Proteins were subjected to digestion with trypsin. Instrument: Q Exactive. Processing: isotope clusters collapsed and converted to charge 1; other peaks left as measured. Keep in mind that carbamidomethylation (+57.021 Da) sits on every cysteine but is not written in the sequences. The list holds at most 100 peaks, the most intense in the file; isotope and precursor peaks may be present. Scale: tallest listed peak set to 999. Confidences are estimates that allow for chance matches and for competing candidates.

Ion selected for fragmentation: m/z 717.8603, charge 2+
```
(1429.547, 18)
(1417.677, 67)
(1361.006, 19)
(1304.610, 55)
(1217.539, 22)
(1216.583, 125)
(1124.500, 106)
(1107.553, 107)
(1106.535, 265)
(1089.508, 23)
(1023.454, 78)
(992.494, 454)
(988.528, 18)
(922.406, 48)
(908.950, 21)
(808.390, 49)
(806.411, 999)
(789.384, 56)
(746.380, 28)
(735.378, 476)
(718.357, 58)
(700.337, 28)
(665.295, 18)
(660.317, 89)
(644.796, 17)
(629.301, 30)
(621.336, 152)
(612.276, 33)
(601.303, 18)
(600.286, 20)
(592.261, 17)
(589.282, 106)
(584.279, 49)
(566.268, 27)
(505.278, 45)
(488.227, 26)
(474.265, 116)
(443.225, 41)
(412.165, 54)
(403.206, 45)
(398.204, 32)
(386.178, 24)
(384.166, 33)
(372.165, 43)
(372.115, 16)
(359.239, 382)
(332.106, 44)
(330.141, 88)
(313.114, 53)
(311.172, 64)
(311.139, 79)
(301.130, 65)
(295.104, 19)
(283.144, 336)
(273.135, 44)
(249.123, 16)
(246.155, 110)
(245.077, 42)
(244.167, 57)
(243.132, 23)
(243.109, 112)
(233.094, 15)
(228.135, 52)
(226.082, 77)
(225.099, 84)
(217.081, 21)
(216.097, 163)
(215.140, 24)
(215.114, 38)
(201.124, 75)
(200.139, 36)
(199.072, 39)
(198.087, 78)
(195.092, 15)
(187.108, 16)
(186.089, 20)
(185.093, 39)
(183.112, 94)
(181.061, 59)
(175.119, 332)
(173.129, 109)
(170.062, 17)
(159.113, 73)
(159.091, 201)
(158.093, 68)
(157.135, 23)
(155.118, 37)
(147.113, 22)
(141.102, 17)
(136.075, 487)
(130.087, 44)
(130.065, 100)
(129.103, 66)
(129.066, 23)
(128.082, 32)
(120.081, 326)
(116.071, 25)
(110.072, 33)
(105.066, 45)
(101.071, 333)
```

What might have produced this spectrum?
LSQNWANFDLAR (confident)

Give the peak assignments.
175.119 [y1] | 246.155 [y2] | 359.239 [y3] | 474.265 [y4] | 621.336 [y5] | 735.378 [y6] | 806.411 [y7] | 992.494 [y8] | 1106.535 [y9] | 201.124 [b2] | 443.225 [b4] | 629.301 [b5] | 700.337 [b6] | 158.093 [y1-NH3] | 789.384 [y7-NH3] | 1089.508 [y9-NH3] | 1216.583 [y10-H2O] | 1304.610 [y11-NH3] | 183.112 [b2-H2O] | 311.172 [b3-H2O] | 612.276 [b5-NH3] | 173.129 [a2] | 198.087 [int. SQ-H2O] | 215.114 [int. QN-CO] | 216.097 [int. SQ] | 243.109 [int. QN] | 273.135 [int. NW-CO] | 301.130 [int. NW] | 330.141 [int. SQN] | 372.165 [int. NWA] | 101.071 [imm(Q)] | 120.081 [imm(F)] | 159.091 [imm(W)]

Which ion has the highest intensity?
mz=806.411; ion=y7; description=the last 7 residues (ANFDLAR), charge 1+

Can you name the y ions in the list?
y1, y2, y3, y4, y5, y6, y7, y8 and y9.

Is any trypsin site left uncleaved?
None present.

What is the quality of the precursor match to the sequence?
Calculated m/z: 717.8599; error: +0.6 ppm.